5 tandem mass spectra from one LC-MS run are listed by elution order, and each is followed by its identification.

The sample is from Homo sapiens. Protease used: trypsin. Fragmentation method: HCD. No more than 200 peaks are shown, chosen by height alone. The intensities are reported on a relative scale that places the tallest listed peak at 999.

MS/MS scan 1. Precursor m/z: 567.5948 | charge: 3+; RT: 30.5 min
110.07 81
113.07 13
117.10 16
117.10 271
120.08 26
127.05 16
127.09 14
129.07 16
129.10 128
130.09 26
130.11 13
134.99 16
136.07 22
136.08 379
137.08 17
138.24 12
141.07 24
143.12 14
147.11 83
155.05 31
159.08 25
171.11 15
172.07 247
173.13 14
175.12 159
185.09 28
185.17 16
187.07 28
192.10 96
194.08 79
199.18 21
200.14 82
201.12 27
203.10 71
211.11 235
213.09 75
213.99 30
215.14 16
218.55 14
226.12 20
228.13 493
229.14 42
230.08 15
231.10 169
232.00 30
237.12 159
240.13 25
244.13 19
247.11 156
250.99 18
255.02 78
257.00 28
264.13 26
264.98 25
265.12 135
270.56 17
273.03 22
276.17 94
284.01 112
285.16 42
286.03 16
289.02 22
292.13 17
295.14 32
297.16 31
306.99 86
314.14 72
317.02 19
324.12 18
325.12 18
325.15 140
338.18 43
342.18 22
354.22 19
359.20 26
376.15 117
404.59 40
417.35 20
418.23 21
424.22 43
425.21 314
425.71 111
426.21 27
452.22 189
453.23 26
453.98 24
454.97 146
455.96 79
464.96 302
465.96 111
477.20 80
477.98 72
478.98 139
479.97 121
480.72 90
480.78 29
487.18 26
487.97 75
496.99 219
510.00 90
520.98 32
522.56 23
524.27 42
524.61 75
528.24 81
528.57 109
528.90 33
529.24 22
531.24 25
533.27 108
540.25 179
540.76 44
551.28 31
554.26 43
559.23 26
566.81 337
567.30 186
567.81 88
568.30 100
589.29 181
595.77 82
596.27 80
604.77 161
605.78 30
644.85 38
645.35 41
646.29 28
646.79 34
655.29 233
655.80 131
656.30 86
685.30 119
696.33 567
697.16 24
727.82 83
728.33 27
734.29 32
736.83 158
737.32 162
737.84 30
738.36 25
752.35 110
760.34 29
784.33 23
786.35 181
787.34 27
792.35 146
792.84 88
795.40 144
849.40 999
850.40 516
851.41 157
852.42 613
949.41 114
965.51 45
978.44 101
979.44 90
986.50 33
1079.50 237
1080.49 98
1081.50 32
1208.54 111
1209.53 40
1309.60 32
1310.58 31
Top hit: VQYTETEPYHNYR as its M+1 isotope (highly likely, 90%)
Annotated peaks: 849.40 (y6), 850.40 (y6 isotope), 228.13 (b2), 136.08 (Y immonium), 425.21 (y6++), 1079.50 (y8), 211.11 (b2-NH3), 655.29 (y10++), 452.22 (y3), 589.29 (y4), 540.25 (y8++), 231.10 (internal-TE), 604.77 (y9++), 175.12 (y1), 237.12 (internal-YT-CO), 736.83 (y11++), 851.41 (y6 2nd isotope), 247.11 (internal-YT-H2O), 792.35 (y12-NH3++), 265.12 (internal-YT), 425.71 (y6++ isotope), 1208.54 (y9), 752.35 (y5), 978.44 (y7), 1080.49 (y8 isotope), 979.44 (y7 isotope), 480.72 (y7-H2O++), 792.84 (y12-NH3++ isotope), 727.82 (y11-H2O++), 200.14 (a2), 595.77 (y9-H2O++), 110.07 (H immonium), 596.27 (y9-H2O++ isotope), 213.09 (internal-TE-H2O), 203.10 (internal-TE-CO), 338.18 (y2), 229.14 (b2 isotope), 1209.53 (y9 isotope), 646.79 (y10-NH3++), 1309.60 (y10), 1081.50 (y8 2nd isotope), 295.14 (y4++), 646.29 (y10-H2O++), 426.21 (y6++ 2nd isotope), 728.33 (y11-H2O++ isotope), 264.13 (internal-QY-CO), 531.24 (y8-H2O++), 292.13 (internal-QY), 137.08 (Y immonium isotope)

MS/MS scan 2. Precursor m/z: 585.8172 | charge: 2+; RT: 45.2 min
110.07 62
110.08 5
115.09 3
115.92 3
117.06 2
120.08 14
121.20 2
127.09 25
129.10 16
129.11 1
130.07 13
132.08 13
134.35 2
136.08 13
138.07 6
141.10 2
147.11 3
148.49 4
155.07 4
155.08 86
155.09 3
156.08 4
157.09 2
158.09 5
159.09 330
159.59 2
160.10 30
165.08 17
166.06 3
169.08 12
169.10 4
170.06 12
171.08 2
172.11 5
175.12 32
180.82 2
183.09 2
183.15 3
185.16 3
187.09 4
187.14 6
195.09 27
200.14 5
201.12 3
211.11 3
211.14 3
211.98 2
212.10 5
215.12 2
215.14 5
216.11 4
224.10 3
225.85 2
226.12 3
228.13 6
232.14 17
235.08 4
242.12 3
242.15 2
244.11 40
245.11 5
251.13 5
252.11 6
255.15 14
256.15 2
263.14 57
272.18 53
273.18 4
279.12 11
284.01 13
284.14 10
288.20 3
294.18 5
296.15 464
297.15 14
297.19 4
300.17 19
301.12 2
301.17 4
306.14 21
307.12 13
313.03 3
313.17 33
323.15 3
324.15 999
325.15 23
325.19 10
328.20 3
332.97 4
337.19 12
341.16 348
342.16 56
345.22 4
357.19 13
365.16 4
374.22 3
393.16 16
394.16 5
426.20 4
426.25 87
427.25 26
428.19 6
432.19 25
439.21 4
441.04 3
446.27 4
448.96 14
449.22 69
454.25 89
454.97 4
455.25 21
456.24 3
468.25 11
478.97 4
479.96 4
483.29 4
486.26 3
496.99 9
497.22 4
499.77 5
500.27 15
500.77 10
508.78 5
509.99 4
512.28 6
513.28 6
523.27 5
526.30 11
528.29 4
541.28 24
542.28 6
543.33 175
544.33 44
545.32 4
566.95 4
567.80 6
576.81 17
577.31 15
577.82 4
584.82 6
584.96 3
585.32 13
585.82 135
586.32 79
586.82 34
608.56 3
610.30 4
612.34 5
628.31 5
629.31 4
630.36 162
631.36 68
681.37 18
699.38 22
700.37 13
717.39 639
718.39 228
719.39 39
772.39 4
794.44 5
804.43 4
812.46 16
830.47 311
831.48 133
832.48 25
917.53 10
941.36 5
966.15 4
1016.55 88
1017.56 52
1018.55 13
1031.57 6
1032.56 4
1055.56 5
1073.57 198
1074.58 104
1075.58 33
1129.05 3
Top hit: PGWLSSPTLGR (almost certain, 99%)
Annotated peaks: 717.39 (y7), 341.16 (b3), 159.09 (W immonium), 830.47 (y8), 718.39 (y7 isotope), 1073.57 (y10), 543.33 (y5), 630.36 (y6), 585.82 (p++), 831.48 (y8 isotope), 1074.58 (y10 isotope), 454.25 (b4), 1016.55 (y9), 426.25 (a4), 155.08 (b2), 586.32 (p++ isotope), 631.36 (y6 isotope), 342.16 (b3 isotope), 272.18 (internal-WL-CO), 1017.56 (y9 isotope), 544.33 (y5 isotope), 244.11 (internal-GW), 719.39 (y7 2nd isotope), 586.82 (p++ 2nd isotope), 313.17 (a3), 1075.58 (y10 2nd isotope), 175.12 (y1), 160.10 (W immonium isotope), 427.25 (a4 isotope), 127.09 (a2), 832.48 (y8 2nd isotope), 541.28 (b5), 699.38 (y7-H2O), 455.25 (b4 isotope), 300.17 (internal-WL), 232.14 (y2), 576.81 (p-H2O++), 812.46 (y8-H2O), 577.31 (p-H2O++ isotope), 500.27 (y9-NH3++), 357.19 (internal-GWL), 1018.55 (y9 2nd isotope), 526.30 (y5-NH3), 500.77 (y9-NH3++ isotope), 513.28 (a5), 542.28 (b5 isotope), 187.14 (internal-TL-CO), 499.77 (y9-H2O++), 215.14 (internal-TL), 158.09 (y1-NH3), 1055.56 (y10-H2O), 523.27 (b5-H2O), 628.31 (b6), 245.11 (internal-GW isotope), 508.78 (y9++), 612.34 (y6-H2O), 156.08 (b2 isotope), 610.30 (b6-H2O), 446.27 (y4), 273.18 (internal-WL-CO isotope), 528.29 (y10-H2O++), 301.17 (internal-WL isotope), 577.82 (p-H2O++ 2nd isotope), 216.11 (internal-GW-CO), 345.22 (y3), 323.15 (b3-H2O), 201.12 (internal-LS), 328.20 (y3-NH3), 215.12 (y2-NH3)

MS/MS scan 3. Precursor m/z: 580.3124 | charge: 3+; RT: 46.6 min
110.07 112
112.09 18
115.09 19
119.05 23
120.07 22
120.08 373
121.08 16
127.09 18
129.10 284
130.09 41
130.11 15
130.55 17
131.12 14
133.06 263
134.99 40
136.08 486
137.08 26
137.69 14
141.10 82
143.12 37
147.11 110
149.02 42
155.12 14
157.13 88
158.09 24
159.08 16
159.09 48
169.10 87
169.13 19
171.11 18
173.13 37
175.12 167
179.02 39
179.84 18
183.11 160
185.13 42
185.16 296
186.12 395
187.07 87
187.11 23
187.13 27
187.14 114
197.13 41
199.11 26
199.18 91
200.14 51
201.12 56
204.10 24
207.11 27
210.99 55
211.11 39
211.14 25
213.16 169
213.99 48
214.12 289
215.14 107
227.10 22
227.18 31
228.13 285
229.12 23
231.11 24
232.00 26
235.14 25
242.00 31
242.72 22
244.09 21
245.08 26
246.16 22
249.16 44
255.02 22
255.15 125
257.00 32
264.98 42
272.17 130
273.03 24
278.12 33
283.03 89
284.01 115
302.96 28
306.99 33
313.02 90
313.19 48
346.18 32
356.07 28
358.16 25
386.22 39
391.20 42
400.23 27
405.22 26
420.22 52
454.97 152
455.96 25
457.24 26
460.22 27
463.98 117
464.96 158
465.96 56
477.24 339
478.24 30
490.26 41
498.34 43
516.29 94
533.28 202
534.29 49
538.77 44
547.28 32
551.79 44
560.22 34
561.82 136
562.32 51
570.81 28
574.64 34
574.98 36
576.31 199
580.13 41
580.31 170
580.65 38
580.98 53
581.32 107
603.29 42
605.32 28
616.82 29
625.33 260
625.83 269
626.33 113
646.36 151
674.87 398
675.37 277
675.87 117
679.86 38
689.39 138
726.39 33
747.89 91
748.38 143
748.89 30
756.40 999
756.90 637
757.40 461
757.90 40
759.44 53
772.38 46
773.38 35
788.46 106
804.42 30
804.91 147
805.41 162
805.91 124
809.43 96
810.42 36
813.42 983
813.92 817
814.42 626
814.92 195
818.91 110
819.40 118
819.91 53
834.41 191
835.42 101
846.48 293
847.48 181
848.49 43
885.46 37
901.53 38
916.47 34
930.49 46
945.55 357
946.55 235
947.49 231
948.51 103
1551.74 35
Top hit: INYVFRHYIFNPR (almost certain, 99%)
Annotated peaks: 756.40 (y11++), 813.42 (y12++), 813.92 (y12++ isotope), 756.90 (y11++ isotope), 814.42 (y12++ 2nd isotope), 136.08 (Y immonium), 757.40 (y11++ 2nd isotope), 674.87 (y10++), 120.08 (F immonium), 228.13 (b2), 675.37 (y10++ isotope), 625.83 (y9++ isotope), 625.33 (y9++), 533.28 (y4), 814.92 (y12++ 3rd isotope), 580.31 (p+++), 175.12 (y1), 805.41 (y12-NH3++ isotope), 646.36 (y5), 804.91 (y12-NH3++), 748.38 (y11-NH3++ isotope), 272.17 (y2), 255.15 (y2-NH3), 805.91 (y12-NH3++ 2nd isotope), 675.87 (y10++ 2nd isotope), 626.33 (y9++ 2nd isotope), 110.07 (H immonium), 809.43 (y6), 747.89 (y11-NH3++), 200.14 (a2), 534.29 (y4 isotope), 930.49 (b7), 538.77 (b8-NH3++), 391.20 (b3), 490.26 (b4), 757.90 (y11++ 3rd isotope), 386.22 (y3), 211.11 (b2-NH3), 580.65 (p+++ isotope), 574.98 (p-NH3+++ isotope), 574.64 (p-NH3+++), 278.12 (internal-NY), 547.28 (b8++), 748.89 (y11-NH3++ 2nd isotope), 616.82 (y9-NH3++), 457.24 (b7-NH3++), 137.08 (Y immonium isotope), 405.22 (y6++), 158.09 (y1-NH3), 112.09 (R-NH3 immonium), 121.08 (F immonium isotope)

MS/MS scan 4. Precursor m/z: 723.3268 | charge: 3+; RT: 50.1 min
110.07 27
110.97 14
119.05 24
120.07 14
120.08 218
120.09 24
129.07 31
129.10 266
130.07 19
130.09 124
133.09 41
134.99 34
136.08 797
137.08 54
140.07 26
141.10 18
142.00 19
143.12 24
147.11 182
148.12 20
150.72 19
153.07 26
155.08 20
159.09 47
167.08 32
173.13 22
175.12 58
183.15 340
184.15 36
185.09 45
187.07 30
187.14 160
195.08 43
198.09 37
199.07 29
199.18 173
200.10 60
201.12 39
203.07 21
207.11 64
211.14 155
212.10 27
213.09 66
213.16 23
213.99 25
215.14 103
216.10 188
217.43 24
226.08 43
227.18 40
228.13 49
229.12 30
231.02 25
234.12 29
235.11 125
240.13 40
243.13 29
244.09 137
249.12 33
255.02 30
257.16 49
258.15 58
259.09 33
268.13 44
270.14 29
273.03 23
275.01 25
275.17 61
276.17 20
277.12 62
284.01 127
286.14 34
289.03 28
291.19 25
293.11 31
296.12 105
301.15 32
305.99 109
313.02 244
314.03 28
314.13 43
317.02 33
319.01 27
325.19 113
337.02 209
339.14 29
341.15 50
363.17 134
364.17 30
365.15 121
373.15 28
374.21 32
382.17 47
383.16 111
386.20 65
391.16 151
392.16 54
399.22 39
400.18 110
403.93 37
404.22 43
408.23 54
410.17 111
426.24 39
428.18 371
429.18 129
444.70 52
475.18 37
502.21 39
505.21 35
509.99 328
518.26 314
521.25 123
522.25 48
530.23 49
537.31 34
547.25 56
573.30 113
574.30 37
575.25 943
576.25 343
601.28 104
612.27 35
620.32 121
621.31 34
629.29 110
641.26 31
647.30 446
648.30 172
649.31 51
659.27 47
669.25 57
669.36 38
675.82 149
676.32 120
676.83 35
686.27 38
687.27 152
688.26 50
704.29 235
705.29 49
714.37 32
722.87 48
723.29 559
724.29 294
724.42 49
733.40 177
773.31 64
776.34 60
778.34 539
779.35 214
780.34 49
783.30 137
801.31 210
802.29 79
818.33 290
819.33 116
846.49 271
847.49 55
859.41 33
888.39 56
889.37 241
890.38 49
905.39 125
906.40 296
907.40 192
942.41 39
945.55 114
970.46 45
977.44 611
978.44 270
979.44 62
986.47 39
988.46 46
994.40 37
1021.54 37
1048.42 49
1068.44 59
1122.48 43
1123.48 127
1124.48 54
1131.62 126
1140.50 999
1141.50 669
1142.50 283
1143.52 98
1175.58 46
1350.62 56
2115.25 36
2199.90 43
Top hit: [Gln->pyro-Glu]-QTTNFENPIYAQMENEQK (almost certain, 99%)
Annotated peaks: 1140.50 (y9), 575.25 (b5), 136.08 (Y immonium), 1141.50 (y9 isotope), 977.44 (y8), 778.34 (y6), 647.30 (y5), 428.18 (b4), 576.25 (b5 isotope), 183.15 (internal-PI-CO), 518.26 (y4), 906.40 (y7), 818.33 (b7), 1142.50 (y9 2nd isotope), 978.44 (y8 isotope), 129.10 (y1-H2O), 889.37 (y7-NH3), 704.29 (b6), 120.08 (F immonium), 779.35 (y6 isotope), 801.31 (b7-NH3), 907.40 (y7 isotope), 216.10 (internal-TN), 147.11 (y1), 648.30 (y5 isotope), 211.14 (internal-PI), 687.27 (b6-NH3), 391.16 (internal-NFE), 675.82 (y11++), 244.09 (internal-EN), 363.17 (internal-TNF), 429.18 (b4 isotope), 235.11 (internal-YA), 130.09 (y1-NH3), 676.32 (y11++ isotope), 819.33 (b7 isotope), 325.19 (internal-NPI), 573.30 (internal-PIYAQ), 410.17 (b4-H2O), 400.18 (a4), 629.29 (y5-H2O), 296.12 (b3-H2O), 213.09 (b2), 386.20 (y3-H2O), 207.11 (internal-YA-CO), 979.44 (y8 2nd isotope), 277.12 (internal-FE), 275.17 (y2), 200.10 (internal-AQ), 258.15 (y2-NH3), 888.39 (y7-H2O), 137.08 (Y immonium isotope), 444.70 (y7-H2O++), 341.15 (internal-ENP), 257.16 (y2-H2O), 705.29 (b6 isotope), 890.38 (y7-NH3 isotope), 185.09 (a2), 195.08 (b2-H2O), 226.08 (internal-EN-H2O), 1122.48 (y9-H2O), 404.22 (y3), 314.13 (b3), 198.09 (internal-TN-H2O), 574.30 (internal-PIYAQ isotope), 184.15 (internal-PI-CO isotope), 676.83 (y11++ 2nd isotope), 505.21 (internal-NFEN), 286.14 (a3), 249.12 (internal-FE-CO), 374.21 (internal-PIY), 364.17 (internal-TNF isotope), 373.15 (internal-NFE-H2O), 212.10 (internal-NP), 276.17 (y2 isotope), 148.12 (y1 isotope)

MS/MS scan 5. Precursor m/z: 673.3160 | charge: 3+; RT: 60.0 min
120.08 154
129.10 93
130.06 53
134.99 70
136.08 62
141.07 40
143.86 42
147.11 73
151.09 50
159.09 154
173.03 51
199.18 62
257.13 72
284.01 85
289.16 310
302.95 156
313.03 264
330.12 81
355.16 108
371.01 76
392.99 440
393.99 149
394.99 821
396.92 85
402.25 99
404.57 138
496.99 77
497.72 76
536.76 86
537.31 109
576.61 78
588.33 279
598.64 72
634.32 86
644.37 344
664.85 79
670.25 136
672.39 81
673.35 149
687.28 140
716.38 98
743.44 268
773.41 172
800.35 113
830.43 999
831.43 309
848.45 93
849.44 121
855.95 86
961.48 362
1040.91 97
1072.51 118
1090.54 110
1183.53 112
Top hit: WDAENAIQQMGGQWLGGR as its M+1 isotope (highly likely, 90%)
Annotated peaks: 830.43 (y8), 961.48 (y9), 289.16 (y3), 831.43 (y8 isotope), 588.33 (y5), 773.41 (y7), 159.09 (W immonium), 687.28 (b6), 670.25 (b6-NH3), 1072.51 (y10-NH3), 800.35 (b7), 402.25 (y4), 716.38 (y6), 536.76 (y10-NH3++)